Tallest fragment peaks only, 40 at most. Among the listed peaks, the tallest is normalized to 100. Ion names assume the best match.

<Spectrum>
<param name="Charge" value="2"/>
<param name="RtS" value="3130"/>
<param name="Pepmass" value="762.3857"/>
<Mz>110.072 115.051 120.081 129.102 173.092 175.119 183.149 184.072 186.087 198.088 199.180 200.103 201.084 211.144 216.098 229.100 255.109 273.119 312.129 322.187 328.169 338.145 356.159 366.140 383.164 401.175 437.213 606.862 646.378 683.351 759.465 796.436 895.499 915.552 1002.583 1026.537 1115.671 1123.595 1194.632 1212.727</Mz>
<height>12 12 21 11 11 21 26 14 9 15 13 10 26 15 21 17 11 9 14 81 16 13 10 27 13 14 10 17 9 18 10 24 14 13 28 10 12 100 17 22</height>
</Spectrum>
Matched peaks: 175.119 (y1+ +R) | 322.187 (y2+ +F) | 437.213 (y3+ +D) | 683.351 (y5+ +FV) | 796.436 (y6+ +L) | 895.499 (y7+ +V) | 1026.537 (y8+ +M) | 1123.595 (y9+ +P) | 1194.632 (y10+ +A) | 115.051 (b2+ +GG) | 401.175 (b5+ +SQA) | 184.072 (b3-H2O+) | 312.129 (b4-H2O+) | 383.164 (b5-H2O+) | 198.088 (internal SQ-H2O) | 200.103 (internal QA) | 216.098 (internal SQ) | 229.100 (internal PM) | 255.109 (internal GSQ-H2O) | 273.119 (internal GSQ) | 328.169 (internal PMV) | 120.081 (immonium F)
Candidates:
#1 GGSQAPMVLFVDFR	99%
Modifications: none; Monoisotopic mass: 1522.7602 Da; Mass error: -2.2 ppm; Intensity explained: 63%; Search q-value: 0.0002; Order not shown by the fragments: S3-Q4, F10-V11

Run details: Digestion protease: trypsin. Instrument | Q Exactive.